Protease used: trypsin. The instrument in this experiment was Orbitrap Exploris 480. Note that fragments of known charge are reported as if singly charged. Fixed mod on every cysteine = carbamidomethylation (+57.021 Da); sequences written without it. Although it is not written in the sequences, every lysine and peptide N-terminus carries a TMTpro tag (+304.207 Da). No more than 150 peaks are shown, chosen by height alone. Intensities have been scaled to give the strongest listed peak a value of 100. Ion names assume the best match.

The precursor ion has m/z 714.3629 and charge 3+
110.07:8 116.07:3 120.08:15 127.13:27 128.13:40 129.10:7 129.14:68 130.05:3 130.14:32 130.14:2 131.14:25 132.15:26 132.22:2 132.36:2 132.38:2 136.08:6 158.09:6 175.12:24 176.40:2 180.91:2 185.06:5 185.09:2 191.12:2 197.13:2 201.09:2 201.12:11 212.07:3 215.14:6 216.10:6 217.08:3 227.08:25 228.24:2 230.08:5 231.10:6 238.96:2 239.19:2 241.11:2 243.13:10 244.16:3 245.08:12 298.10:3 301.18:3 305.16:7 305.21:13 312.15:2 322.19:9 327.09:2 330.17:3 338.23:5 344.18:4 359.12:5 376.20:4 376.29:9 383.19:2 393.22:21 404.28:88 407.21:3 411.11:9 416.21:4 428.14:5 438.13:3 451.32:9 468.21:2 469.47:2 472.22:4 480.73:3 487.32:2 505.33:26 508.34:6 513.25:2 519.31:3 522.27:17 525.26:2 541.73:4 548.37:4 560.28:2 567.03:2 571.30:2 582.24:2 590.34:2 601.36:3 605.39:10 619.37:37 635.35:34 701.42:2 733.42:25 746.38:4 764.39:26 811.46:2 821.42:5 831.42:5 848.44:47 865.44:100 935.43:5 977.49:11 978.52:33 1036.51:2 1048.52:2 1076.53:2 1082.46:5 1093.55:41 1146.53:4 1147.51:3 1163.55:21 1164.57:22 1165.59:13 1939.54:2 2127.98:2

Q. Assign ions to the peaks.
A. y1 (175.12) | y2 (322.19) | y3 (393.22) | y4 (522.27) | y5 (635.35) | y6 (764.39) | y7 (865.44) | y8 (978.52) | y9 (1093.55) | b1 (404.28) | b2 (505.33) | b3 (619.37) | b4 (733.42) | b5 (848.44) | b6 (977.49) | b7 (1048.52) | b8 (1163.55) | y1-NH3 (158.09) | y2-NH3 (305.16) | y3-NH3 (376.20) | y6-H2O (746.38) | y9-NH3 (1076.53) | b2-H2O (487.32) | b3-H2O (601.36) | b5-NH3 (831.42) | b8-NH3 (1146.53) | a1 (376.29) | int. IT-H2O (197.13) | int. EA (201.09) | int. IT (215.14) | int. TN (216.10) | int. DE-CO (217.08) | int. ND (230.08) | int. TE (231.10) | int. EL (243.13) | int. DE (245.08) | int. DIT-H2O (312.15) | int. DIT (330.17) | int. ITE (344.18) | int. NDE (359.12) | imm(F) (120.08) | tag ion (305.21) | reporter (127.13) | reporter (128.13) | reporter (129.14) | reporter (130.14) | reporter (130.14) | reporter (131.14) | reporter (132.15)

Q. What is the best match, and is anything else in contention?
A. {"VTNNDEADITELEAFR": 0.99}

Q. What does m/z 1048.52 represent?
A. The peak at m/z 1048.52 belongs to b7, i.e. the first 7 residues (VTNNDEA), charge 1+.